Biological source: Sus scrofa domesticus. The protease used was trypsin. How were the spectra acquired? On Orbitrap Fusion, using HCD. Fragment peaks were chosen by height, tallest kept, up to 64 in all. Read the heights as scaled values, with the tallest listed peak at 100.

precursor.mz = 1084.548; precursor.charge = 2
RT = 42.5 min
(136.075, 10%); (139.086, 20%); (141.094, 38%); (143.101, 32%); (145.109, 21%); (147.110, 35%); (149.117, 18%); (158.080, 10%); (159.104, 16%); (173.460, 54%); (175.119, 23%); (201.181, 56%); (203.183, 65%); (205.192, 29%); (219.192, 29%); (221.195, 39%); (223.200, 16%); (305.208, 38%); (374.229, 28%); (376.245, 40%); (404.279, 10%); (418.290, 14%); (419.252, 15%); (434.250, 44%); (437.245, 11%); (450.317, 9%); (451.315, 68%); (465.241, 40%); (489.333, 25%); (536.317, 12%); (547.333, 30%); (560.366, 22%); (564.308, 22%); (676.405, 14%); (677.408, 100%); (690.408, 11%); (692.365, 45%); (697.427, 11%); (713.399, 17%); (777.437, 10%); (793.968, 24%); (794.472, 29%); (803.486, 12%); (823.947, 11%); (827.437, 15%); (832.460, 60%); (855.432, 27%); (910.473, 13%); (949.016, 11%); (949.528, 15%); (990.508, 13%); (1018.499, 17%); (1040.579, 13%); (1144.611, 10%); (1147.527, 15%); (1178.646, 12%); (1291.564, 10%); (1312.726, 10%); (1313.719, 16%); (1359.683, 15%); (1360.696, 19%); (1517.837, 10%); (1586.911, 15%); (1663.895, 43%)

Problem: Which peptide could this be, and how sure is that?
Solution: (itraq8)-C(cam)VQYYEGSTVPEK(itraq8)
Est. probability: 99%

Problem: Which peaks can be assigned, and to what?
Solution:
imm(Y) 136.075
a1 437.245
y1 451.315
b1 465.241
a2 536.317
b2 564.308
y3 677.408
b3 692.365
a4 827.437
b4 855.432
b5 1018.499
b6 1147.527

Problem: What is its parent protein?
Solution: Haptoglobin (HP, Q8SPS7), residues 250 to 262; number of other genes with the same peptide: 5.

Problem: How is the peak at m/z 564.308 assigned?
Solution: The peak at m/z 564.308 is assigned to b2, which represents the first 2 residues (CV), charge 1+.

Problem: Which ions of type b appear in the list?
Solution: b1, b2, b3, b4, b5 and b6.

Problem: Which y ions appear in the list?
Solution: y1 and y3.